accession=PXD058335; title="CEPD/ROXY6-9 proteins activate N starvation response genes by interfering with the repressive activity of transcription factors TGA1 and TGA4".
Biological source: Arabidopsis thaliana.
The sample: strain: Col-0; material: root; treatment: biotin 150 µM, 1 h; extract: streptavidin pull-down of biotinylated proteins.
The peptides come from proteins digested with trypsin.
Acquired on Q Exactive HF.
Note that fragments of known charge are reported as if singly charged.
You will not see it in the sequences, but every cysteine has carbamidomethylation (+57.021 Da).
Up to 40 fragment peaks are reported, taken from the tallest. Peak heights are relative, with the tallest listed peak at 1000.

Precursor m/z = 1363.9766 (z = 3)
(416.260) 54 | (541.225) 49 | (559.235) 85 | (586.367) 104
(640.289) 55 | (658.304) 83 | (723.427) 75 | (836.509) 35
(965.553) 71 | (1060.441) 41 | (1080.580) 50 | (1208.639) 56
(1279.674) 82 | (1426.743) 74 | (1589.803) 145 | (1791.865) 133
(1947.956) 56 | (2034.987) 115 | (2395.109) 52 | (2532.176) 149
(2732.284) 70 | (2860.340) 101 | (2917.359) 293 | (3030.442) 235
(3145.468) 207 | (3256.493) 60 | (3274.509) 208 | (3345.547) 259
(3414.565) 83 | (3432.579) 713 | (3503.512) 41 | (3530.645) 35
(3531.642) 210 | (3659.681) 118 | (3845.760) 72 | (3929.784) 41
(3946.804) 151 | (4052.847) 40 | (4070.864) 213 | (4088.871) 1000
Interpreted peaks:
416.26  y4
586.37  y6
723.43  y7
836.51  y8
965.55  y9
1080.58  y10
1208.64  y11
1279.67  y12
1426.74  y13
1589.80  y14
1791.87  y16
1947.96  y18
2034.99  y19
2395.11  y22
2532.18  y23
2732.28  y25
2860.34  y27
2917.36  y28
3030.44  y29
3145.47  y30
3274.51  y31
3345.55  y32
3432.58  y33
3531.64  y34
559.24  b6
658.30  b7
1060.44  b11
3256.49  y31-H2O
3414.57  y33-H2O
3929.78  y38-H2O
541.23  b6-H2O
640.29  b7-H2O
Putative peptide: AATGEEVSAEDLGGATVHCTVSGVSDYFAQDELHGLAIGR
Confidence: very high, 99%
Not ruled out: -
Monoisotopic mass: 4088.9022 Da
Precursor error: +1.4 ppm
Explained intensity: 71%
Bonds covered: 24 of 39
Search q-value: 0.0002
Neutral mass: 4088.908 Da
Order not fixed by the main ion series: A1-E6, G14-A15, T16-V17, C19-V21, G23-V24, S25-D26, G35-L36, A37-R40